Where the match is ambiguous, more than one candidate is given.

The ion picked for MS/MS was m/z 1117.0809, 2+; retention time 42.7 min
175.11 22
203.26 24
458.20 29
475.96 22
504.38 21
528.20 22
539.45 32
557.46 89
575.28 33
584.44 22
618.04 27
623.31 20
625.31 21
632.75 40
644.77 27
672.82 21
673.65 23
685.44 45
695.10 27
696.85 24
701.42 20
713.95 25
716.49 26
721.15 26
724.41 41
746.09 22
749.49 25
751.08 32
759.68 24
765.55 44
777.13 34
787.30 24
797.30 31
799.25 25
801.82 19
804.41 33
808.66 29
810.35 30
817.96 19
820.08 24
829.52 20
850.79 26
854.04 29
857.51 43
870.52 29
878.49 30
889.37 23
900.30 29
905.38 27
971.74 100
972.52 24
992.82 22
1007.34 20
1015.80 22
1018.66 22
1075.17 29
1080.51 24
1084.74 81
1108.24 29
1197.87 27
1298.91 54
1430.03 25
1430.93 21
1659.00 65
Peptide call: AMDSAVNDMTLITGQKPIVTK
Match confidence: 0.99
Theoretical neutral mass: 2232.1494 Da
Error: -1.0 ppm
Cleavages seen: 10 of 20
What each peak is:
a2	175.11
b2	203.26
b5-H2O	458.20
y5-H2O	539.45
y5	557.46
b6	575.28
y6	685.44
b8-NH3	787.30
b8	804.41
y8	870.52
y9	971.74
y10	1084.74
parent-H2O^2	1108.24
y11	1197.87
y12	1298.91
y13	1430.03
y13 isotope	1430.93
y15	1659.00

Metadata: Conditions of this sample: organism: Ruminiclostridium cellulolyticum + Desulfovibrio vulgaris + Methanospirillum hungatei + Methanosaeta concilii; strain: H10 + Hildenborough + JF-1 + GP6; material: cells (quad-culture cell pellet); medium: modified VM medium with 10 g/L cellulose. The peptides result from digestion with trypsin. Measured on LTQ Orbitrap Elite (HCD). The fragment scans are low resolution (about ±0.5 m/z).